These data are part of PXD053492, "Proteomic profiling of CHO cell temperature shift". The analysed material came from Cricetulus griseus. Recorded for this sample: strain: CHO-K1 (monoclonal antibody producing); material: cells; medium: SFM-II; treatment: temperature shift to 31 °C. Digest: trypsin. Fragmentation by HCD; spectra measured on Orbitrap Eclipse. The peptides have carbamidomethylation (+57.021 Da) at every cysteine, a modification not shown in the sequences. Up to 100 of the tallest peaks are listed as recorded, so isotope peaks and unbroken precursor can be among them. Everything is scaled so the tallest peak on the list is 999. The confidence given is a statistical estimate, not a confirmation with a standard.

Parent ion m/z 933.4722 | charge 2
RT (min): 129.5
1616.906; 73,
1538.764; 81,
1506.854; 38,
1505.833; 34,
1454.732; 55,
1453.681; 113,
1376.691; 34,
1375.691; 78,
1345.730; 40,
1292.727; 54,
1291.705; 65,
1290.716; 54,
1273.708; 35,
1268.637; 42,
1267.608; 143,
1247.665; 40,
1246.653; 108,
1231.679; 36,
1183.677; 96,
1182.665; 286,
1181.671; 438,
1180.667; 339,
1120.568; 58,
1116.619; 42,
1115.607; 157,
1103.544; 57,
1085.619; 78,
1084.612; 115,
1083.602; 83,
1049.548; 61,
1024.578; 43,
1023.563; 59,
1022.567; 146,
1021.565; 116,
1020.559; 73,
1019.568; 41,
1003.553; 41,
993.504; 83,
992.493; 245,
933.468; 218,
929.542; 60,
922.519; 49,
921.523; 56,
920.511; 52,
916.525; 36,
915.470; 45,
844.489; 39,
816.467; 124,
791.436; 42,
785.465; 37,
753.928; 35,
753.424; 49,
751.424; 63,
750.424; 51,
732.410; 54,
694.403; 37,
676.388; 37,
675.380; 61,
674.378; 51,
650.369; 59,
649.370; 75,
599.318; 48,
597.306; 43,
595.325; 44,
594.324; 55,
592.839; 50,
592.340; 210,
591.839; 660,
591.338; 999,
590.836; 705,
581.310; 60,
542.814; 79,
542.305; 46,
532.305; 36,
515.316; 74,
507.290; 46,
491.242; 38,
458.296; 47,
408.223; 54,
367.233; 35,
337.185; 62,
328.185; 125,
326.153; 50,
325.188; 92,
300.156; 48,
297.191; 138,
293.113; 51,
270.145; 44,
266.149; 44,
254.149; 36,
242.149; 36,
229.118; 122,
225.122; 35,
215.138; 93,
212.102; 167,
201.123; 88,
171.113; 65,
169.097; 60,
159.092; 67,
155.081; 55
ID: DIVYEMGELGMLGPTIK [90%]
PTMs: none | Chemical formula: C83H136N18O26S2 | Error: -0.9 ppm | Explained intensity: 14% | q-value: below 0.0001 | Neutral mass: 1864.930 Da
Peaks accounted for: 201.123: a2+ | 229.118: b2+ | 328.185: b3+ | 458.296: y4+ | 491.242: b4+ | 515.316: y5+ | 816.467: y8+ | 929.542: y9+ | 933.468: precursor++ | 1115.607: y11+ | 1116.619: y11+ isotope | 1246.653: y12+ | 1247.665: y12+ isotope | 1375.691: y13+ | 1376.691: y13+ isotope | 1538.764: y14+
Probable co-eluting peptide: AVTPPMPLLTPATPGGLPPAAAVAAAAATAK [z=3] - 171.113: b2+ | 532.305: y6+ | 597.306: b6+ | 674.378: y8+ | 844.489: y10+ | 1021.565: b10+ | 1180.667: y14+ | 1290.716: b13+